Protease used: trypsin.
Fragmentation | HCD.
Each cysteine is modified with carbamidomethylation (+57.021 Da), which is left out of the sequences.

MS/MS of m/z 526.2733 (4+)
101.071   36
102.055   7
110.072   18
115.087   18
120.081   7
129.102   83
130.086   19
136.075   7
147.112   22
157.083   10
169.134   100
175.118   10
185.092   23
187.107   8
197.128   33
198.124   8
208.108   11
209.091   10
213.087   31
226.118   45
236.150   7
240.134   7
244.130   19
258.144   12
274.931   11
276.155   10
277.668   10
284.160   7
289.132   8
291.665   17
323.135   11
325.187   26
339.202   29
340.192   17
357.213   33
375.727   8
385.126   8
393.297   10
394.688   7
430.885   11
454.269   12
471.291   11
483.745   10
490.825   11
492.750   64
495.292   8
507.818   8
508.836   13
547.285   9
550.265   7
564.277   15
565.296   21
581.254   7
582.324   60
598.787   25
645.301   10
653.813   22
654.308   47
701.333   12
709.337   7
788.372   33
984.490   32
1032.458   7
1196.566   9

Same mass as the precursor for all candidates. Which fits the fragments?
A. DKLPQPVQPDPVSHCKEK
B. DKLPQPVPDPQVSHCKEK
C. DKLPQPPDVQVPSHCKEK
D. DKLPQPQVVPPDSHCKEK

DKLPQPVQPDPVSHCKEK, option A. Counting the matched b and y ions gives 17 for A, 13 for B, 15 for C and 15 for D.

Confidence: firm
Assignments: 147.11 [y1 +K] | 276.16 [y2 +E] | 564.28 [y4 +CK] | 701.33 [y5 +H] | 788.37 [y6 +S] | 394.69 [y6^2] | 984.49 [y8 +PV] | 492.75 [y8^2] | 550.27 [y9^2 +D] | 1196.57 [y10 +P] | 598.79 [y10^2] | 244.13 [b2 +DK] | 357.21 [b3 +L] | 454.27 [b4 +P] | 582.32 [b5 +Q] | 291.67 [b5^2] | 340.19 [b6^2 +P] | 129.10 [y1-H2O] | 130.09 [y1-NH3] | 258.14 [y2-H2O] | 483.75 [y8-H2O^2] | 653.81 [y11-H2O^2] | 654.31 [y11-NH3^2] | 226.12 [b2-H2O] | 339.20 [b3-H2O] | 565.30 [b5-NH3] | 169.13 [int(PV-CO)] | 185.09 [int(PD-CO)] | 187.11 [int(VS)] | 197.13 [int(PV)] | 213.09 [int(PD)] | 284.16 [int(PVS)] | 289.13 [int(CK)] | 325.19 [int(QPV)] | 385.13 [int(SHC)] | 101.07 [Imm-Q] | 102.06 [Imm-E] | 110.07 [Imm-H]